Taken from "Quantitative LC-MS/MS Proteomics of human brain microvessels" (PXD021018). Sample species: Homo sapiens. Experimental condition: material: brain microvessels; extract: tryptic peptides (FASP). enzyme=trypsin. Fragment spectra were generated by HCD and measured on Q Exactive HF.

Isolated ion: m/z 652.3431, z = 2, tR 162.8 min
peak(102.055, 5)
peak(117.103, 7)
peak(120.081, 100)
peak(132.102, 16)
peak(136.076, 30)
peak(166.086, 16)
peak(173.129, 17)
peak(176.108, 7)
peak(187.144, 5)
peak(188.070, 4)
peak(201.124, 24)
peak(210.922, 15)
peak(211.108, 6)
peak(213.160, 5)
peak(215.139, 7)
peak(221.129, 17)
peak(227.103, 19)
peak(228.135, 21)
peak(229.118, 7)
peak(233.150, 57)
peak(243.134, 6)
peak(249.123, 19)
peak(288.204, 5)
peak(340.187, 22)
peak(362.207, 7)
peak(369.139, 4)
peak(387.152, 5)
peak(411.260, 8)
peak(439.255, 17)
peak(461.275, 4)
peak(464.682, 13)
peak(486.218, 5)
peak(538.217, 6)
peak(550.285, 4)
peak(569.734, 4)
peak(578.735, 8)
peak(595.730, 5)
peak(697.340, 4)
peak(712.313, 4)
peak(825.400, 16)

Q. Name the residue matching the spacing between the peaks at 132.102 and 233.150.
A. With a residue mass of 101.048, threonine (T) matches the gap of 101.048.

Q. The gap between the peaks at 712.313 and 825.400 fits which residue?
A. Between the peaks lies a gap of 113.087, matching leucine or isoleucine (L/I), for which the residue mass is 113.084.

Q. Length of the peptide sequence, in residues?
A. It contains 11 residues.

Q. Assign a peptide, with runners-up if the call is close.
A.
  VQEEPELVFTL - 0.99

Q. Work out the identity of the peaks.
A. {"imm E": 102.055, "imm F": 120.081, "y1": 132.102, "b2-NH3": 211.108, "int LV": 213.160, "y2-H2O": 215.139, "int FT-CO": 221.129, "int EP": 227.103, "b2": 228.135, "y2": 233.150, "int EL": 243.134, "int FT": 249.123, "int PEL": 340.187, "y3-H2O": 362.207, "int QEE-H2O": 369.139, "int QEE": 387.152, "int PELV": 439.255, "y4-H2O": 461.275, "b4": 486.218, "b6": 712.313, "b7": 825.400}

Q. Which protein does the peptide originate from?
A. Peptidyl-prolyl cis-trans isomerase FKBP8 (FKBP8, Q14318), residues 137 to 147.